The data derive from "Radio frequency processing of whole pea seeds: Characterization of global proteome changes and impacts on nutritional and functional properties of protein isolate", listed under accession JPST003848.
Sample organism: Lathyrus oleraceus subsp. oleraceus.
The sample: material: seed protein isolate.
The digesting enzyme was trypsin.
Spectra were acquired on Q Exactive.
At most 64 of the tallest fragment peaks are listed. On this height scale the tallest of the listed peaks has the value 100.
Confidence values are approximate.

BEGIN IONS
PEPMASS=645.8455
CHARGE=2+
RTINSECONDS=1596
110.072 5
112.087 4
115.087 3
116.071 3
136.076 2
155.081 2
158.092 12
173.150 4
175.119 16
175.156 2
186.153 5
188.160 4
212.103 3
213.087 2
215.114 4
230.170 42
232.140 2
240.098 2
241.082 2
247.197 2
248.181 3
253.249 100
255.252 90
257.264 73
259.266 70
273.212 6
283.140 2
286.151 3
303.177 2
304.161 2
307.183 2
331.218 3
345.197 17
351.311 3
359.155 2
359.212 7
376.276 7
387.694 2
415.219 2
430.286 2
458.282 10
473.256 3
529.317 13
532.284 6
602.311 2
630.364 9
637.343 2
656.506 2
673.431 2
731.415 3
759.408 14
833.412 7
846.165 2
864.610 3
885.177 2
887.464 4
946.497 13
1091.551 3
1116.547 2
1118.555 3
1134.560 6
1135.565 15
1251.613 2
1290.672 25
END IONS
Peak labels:
y1 175.119
y2 232.140
y3 303.177
y5 532.284
y8 833.412
y9 946.497
b1 345.197
b2 458.282
b3 529.317
b4 630.364
b5 759.408
b6 887.464
y1-NH3 158.092
y2-NH3 215.114
y3-NH3 286.151
a2 430.286
a5 731.415
internal TEQ 359.155
internal LATE 415.219
immonium R-NH3 112.087
cleaved tag 230.170
What it could be: {"(tmt)-DLATEQTAGR": "99%"}
Chemical formula: C50[13C]4H92N15[15N]O20
Calculated mass: 1289.6778 Da
Mass error: -1.1 ppm
Bonds covered: 9 of 9
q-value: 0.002
Measured neutral mass: 1289.676 Da
Order not shown by the fragments: none